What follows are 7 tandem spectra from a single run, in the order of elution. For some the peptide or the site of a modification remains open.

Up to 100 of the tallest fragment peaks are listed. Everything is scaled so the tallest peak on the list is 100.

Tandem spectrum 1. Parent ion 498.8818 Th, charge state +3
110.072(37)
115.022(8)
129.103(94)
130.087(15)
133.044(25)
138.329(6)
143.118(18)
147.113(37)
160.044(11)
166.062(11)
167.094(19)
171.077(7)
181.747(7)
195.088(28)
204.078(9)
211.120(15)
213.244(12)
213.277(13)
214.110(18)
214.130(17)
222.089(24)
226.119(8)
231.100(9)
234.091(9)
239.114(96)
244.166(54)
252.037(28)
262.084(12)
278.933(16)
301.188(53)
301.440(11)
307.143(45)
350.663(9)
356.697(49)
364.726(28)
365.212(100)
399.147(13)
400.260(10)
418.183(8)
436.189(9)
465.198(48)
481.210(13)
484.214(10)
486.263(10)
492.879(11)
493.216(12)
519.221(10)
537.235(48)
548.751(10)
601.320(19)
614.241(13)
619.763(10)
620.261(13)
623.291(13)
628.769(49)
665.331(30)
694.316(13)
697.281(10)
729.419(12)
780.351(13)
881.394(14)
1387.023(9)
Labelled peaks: y1 +K = 147.113; y2 +C[Carbamidomethyl] = 307.143; y3 +E = 436.189; y4 +T = 537.235; y5 +K = 665.331; y6 +D = 780.351; y7 +T = 881.394; y9²⁺ +TN = 548.751; y10²⁺ +C[Carbamidomethyl] = 628.769; y11³⁺ +H = 465.198; b2 +TH = 239.114; b3 +C[Carbamidomethyl] = 399.147; b5 +TN = 614.241; y1-H2O = 129.103; y1-NH3 = 130.087; y3-H2O = 418.183; y4-H2O = 519.221; y10-H2O²⁺ = 619.763; y10-NH3²⁺ = 620.261; b6-H2O = 697.281; a2 = 211.120; p-H2O³⁺ = 492.879; p-NH3³⁺ = 493.216; immonium H = 110.072; immonium C(cam) = 133.044
Candidate sequences: {"THC[Carbamidomethyl]TNTDKTEC[Carbamidomethyl]K": "99%"}

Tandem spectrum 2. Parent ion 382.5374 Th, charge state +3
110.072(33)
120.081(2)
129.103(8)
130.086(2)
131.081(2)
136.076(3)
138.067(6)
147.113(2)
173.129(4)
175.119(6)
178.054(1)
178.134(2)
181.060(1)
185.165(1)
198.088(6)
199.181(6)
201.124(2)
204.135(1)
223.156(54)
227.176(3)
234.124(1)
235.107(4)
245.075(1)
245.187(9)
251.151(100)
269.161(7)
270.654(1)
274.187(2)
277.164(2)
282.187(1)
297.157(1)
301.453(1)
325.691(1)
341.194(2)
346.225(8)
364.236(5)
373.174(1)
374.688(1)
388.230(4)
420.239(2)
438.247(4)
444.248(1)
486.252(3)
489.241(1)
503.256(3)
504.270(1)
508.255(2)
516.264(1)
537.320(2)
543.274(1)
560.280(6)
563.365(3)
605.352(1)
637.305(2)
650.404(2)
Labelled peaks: y1 +R = 175.119; y2 +V = 274.187; y3 +N = 388.230; y4 +D = 503.256; y5 +G = 560.280; y9²⁺ = 516.264; b4 = 486.252
Candidate sequences: {"IKEDVGDNVR selected as M+1": "90%"}

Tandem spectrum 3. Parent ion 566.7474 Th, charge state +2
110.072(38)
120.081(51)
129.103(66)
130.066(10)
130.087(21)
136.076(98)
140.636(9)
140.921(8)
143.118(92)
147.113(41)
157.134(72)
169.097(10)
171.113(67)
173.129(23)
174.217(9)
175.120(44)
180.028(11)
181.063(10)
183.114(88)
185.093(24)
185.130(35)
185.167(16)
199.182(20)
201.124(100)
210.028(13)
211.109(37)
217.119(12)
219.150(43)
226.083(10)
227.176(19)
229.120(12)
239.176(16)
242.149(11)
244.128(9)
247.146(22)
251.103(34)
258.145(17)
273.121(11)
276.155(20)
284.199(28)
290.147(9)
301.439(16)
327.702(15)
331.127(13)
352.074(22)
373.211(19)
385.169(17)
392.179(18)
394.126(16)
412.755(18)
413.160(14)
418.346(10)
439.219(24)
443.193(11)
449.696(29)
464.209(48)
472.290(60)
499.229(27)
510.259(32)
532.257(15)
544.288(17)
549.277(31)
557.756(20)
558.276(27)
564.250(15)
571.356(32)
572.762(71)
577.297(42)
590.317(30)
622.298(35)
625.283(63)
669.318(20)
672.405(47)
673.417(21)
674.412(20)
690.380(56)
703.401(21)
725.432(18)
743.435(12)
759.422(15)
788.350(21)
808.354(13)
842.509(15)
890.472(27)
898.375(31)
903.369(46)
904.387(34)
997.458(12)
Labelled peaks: y1 +K = 147.113; y2 +E = 276.155; y3 +Y = 439.219; y4 +A = 510.259; y5 +D = 625.283; y6 +Y = 788.350; y7 +D = 903.369; b2 +EV = 229.120; y1-H2O = 129.103; y1-NH3 = 130.087; y2-H2O = 258.145; y7-H2O²⁺ = 443.193; b2-H2O = 211.109; a2 = 201.124; DYD internal = 394.126; immonium Y = 136.076
Candidate sequences: {"EVDYDAYEK selected as M+1": "99%"}

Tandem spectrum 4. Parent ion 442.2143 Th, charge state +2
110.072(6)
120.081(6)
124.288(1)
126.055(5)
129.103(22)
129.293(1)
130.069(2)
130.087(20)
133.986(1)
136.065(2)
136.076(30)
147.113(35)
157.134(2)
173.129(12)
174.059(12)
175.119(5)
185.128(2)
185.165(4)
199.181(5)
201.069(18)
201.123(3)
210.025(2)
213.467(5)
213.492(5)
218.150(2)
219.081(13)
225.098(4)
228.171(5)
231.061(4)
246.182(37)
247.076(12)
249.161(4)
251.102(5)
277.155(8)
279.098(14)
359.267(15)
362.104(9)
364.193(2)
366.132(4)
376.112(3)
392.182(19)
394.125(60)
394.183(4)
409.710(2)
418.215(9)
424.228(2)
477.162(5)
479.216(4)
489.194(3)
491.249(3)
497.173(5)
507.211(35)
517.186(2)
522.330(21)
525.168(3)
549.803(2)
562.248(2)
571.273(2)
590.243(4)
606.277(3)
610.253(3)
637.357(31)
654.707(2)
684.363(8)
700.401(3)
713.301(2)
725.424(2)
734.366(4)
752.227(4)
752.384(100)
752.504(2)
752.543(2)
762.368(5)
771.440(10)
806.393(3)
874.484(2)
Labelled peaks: y1 +K = 147.113; y2 +V = 246.182; y3 +L = 359.267; y4 +Y = 522.330; y5 +D = 637.357; y6 +D = 752.384; b2 +MD = 247.076; b3 +D = 362.104; b4 +Y = 525.168; y1-H2O = 129.103; y1-NH3 = 130.087; y2-H2O = 228.171; a2 = 219.081; a4 = 497.173; DD internal = 231.061; YL-CO internal = 249.161; DY-CO internal = 251.102; YL internal = 277.155; DY internal = 279.098; DYL internal = 392.182; DDY internal = 394.125; DYLV internal = 491.249; DDYL internal = 507.211; immonium Y = 136.076
Candidate sequences: {"MDDYLVK": "99%"}

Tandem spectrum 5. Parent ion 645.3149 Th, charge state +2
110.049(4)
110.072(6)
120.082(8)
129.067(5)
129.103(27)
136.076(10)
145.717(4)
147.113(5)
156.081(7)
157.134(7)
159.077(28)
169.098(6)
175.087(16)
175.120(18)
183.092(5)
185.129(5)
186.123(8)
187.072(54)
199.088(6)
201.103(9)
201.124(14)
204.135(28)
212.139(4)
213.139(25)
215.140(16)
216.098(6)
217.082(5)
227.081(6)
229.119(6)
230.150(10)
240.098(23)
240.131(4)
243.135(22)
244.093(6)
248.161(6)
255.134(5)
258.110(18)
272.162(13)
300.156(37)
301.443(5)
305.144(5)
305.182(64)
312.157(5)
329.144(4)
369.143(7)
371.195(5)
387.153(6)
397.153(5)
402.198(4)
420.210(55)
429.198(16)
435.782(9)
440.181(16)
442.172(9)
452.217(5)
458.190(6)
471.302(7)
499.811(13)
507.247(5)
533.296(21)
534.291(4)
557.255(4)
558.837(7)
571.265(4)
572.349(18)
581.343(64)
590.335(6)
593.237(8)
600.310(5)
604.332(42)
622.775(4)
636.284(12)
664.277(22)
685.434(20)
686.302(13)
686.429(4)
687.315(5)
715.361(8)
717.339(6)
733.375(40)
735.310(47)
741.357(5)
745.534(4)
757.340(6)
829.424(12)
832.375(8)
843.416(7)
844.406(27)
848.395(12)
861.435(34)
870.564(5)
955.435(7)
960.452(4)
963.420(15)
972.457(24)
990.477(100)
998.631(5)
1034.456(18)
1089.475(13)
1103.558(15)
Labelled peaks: y1 +K = 147.113; y2 +T = 248.161; y3 +D[Carbamidomethyl] = 420.210; y4 +I = 533.296; y5 +A = 604.332; y6 +E = 733.375; y7 +Q = 861.435; y8 +E = 990.477; y9 +I = 1103.558; b2 +DA = 187.072; b3 +I = 300.156; b4 +E = 429.198; b5 +Q = 557.255; b6 +E = 686.302; b7 +A = 757.340; y1-H2O = 129.103; y2-H2O = 230.150; y3-H2O = 402.198; y6-H2O = 715.361; y7-H2O = 843.416; y7-NH3 = 844.406; a2 = 159.077; a3 = 272.162; QEA internal = 329.144; EQE-H2O internal = 369.143; IEQ internal = 371.195; EQE internal = 387.153; EQEA internal = 458.190
Candidate sequences: {"DAIEQEAID[Carbamidomethyl]TK": "65%", "DAIEQEAIDTK[Carbamidomethyl]": "10%", "something unlisted": "25%"}

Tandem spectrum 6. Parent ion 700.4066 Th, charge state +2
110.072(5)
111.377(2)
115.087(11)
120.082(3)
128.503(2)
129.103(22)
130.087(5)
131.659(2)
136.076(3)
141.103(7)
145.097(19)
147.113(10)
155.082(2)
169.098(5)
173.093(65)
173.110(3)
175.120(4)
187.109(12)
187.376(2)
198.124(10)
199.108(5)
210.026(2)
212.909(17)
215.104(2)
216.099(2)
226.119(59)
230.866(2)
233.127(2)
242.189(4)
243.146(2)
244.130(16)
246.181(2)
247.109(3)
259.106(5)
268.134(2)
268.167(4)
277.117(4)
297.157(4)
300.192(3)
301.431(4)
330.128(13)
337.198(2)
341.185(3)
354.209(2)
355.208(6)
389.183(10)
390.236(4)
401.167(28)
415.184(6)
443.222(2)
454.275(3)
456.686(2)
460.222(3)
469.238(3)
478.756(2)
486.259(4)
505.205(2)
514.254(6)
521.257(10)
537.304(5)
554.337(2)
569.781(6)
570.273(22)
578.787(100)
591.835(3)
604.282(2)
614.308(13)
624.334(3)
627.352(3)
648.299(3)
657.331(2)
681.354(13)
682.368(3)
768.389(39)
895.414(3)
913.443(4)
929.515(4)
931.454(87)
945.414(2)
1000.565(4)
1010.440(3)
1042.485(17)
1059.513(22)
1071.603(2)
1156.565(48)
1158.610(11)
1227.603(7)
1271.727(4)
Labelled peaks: y1 +K = 147.113; y3 +HA = 355.208; y4 +V = 454.275; y8 = 929.515; y9 +A = 1000.565; y10 +A = 1071.603; y11 +S = 1158.610; y12 +L = 1271.727; b2 +KL = 242.189; b11²⁺ = 591.835; b12²⁺ +A = 627.352; y1-H2O = 129.103; y1-NH3 = 130.087; y3-H2O = 337.198; immonium H = 110.072; immonium F = 120.082
Candidate sequences: {"KLSAASFQIVHAK": "80%", "something unlisted": "20%"}

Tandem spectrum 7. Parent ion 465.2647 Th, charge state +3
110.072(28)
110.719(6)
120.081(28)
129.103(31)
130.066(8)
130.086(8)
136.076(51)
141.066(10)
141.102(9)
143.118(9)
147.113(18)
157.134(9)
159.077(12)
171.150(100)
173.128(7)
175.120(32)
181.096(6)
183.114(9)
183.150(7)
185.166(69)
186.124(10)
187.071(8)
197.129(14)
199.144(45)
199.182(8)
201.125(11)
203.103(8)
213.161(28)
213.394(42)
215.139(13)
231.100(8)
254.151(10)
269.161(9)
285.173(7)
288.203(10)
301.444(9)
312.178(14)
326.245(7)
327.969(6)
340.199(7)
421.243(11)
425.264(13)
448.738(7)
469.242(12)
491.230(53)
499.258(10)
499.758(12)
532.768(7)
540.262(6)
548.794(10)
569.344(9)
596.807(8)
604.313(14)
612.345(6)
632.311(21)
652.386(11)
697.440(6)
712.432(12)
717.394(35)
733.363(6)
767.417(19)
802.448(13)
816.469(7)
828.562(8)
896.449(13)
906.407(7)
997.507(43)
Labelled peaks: y1 +R = 175.120; y2 +H = 312.178; y3 +I = 425.264; y5 +NI = 652.386; y6 +N[Deamidated] = 767.417; y7 +E = 896.449; y7²⁺ = 448.738; y8 +T = 997.507; y8²⁺ = 499.258; y9²⁺ +V = 548.794; b2 +VV = 199.144; a2 = 171.150; immonium H = 110.072
Candidate sequences: {"VVVVTEN[Deamidated]NIIHR": "90%", "VVVVTENN[Deamidated]IIHR": "5%"}

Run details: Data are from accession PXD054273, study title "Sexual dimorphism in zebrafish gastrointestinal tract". Organism of origin: Danio rerio. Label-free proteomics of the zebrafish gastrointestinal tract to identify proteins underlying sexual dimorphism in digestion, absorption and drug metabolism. Experimental condition: material: gastrointestinal tract. The peptides result from digestion with trypsin. Data were collected with HCD fragmentation on Q Exactive HF.